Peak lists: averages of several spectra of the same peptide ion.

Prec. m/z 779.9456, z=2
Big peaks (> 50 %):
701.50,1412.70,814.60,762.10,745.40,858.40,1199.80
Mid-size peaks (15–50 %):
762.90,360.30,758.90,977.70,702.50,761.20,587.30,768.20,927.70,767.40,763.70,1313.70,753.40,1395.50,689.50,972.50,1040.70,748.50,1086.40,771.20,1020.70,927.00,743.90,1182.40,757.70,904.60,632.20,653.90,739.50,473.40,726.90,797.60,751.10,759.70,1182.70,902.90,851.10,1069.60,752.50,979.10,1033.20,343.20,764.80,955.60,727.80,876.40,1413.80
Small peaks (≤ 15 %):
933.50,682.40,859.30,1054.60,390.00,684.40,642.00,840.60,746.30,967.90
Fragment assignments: [(343.20, "y3-17"), (360.30, "y3"), (390.00, "b3"), (473.40, "y4"), (587.30, "y5"), (632.20, "b5"), (642.00, "y11^2"), (684.40, "y6-17"), (701.50, "y6"), (702.50, "y6 13C"), (745.40, "b6"), (746.30, "b6 13C"), (771.20, "precursor-18^2"), (814.60, "y7"), (840.60, "b7-18"), (858.40, "b7"), (859.30, "b7 13C"), (927.70, "y8"), (955.60, "b8-17"), (972.50, "b8"), (1040.70, "y9"), (1069.60, "b9-17"), (1182.70, "b10-17"), (1199.80, "b10"), (1313.70, "b11"), (1412.70, "b12"), (1413.80, "b12 13C")]
Likeliest peptide: FEIELLLNNLNVK
Reliability: 0.99
PTMs: none
Protein: General negative regulator of transcription subunit 1 (not1, P87112)
Species: Schizosaccharomyces pombe
Stretches of unproven order: F1-E2

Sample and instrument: Organism: Schizosaccharomyces pombe. Method used for fragmentation: CID. Fragment masses are of low resolution, good to about 0.5 m/z.